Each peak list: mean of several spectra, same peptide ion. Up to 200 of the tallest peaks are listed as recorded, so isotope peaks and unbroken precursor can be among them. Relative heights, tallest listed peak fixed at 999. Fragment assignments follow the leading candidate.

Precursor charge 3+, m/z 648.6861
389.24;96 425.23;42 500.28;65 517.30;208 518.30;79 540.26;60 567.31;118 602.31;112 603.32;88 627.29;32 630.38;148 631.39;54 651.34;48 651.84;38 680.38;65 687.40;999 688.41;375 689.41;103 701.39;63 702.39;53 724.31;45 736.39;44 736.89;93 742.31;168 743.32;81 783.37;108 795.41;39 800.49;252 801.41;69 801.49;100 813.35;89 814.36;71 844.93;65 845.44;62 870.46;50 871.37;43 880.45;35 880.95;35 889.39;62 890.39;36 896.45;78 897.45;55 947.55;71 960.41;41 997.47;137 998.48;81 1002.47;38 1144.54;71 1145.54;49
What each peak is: 389.24 y3 +TLR, 517.30 y4 +Q, 630.38 y5 +L, 687.40 y6 +G, 800.49 y7 +L, 947.55 y8 +F, 844.93 y15(2+), 880.45 y16(2+) +A, 567.31 b6, 680.38 b7 +L, 795.41 b8 +D, 997.47 b10 +SD, 1144.54 b11 +F, 500.28 y4-NH3, 425.23 internal-PDVL, 540.26 internal-PDVLD, 627.29 internal-PDVLDS, 518.30 y4 iso1, 631.39 y5 iso1, 688.41 y6 iso1, 689.41 y6 iso2, 801.49 y7 iso1, 845.44 y15(2+) iso1, 880.95 y16(2+) iso1, 998.48 b10 iso1, 1145.54 b11 iso1
Call: AIAPDVLDSDFLGLQTLR
How sure: 0.99
Share of listed intensity explained: 69%
Cleavages seen: 11 of 17
Order not shown by the fragments: A1-I2, P4-V6, S9-D10, T16-R18

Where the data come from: The material is from Zea mays. The data were collected using CID fragmentation.